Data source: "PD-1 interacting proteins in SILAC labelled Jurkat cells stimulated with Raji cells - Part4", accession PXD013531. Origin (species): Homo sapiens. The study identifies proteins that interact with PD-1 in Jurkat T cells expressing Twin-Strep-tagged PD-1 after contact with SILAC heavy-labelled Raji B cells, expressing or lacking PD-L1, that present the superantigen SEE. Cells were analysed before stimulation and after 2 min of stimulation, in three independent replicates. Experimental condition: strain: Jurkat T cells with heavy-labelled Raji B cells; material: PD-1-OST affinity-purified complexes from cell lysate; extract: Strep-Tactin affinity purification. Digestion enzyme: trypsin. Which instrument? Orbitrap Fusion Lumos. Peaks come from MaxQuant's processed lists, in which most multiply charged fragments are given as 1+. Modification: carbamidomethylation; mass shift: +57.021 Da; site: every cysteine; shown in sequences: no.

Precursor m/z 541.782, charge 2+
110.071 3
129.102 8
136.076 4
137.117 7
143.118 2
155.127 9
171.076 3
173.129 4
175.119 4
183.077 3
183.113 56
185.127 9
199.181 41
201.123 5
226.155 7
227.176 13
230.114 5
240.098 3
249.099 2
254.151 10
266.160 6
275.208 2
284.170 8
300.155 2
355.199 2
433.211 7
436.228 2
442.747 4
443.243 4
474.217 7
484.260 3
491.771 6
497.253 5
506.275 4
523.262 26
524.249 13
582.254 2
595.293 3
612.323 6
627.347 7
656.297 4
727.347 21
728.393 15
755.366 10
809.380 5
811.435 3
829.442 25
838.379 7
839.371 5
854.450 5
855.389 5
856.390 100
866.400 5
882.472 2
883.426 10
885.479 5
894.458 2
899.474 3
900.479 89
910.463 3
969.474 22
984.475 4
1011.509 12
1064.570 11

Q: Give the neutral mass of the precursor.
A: The m/z less the proton mass (1.00728), all multiplied by 2, is 1081.549 Da.

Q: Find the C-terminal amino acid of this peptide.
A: Lysine, i.e. K.

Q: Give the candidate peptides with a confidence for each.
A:
- IIEDQNQSK(+8.01) 0.99

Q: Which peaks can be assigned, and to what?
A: 155.127 is y(1) | 484.260 is y(4) | 612.323 is y(5) | 727.347 is y(6) | 856.390 is y(7) | 969.474 is y(8) | 227.176 is b(2) | 137.117 is y(1)-18 | 595.293 is y(5)-17 | 838.379 is y(7)-18 | 839.371 is y(7)-17 | 199.181 is a(2)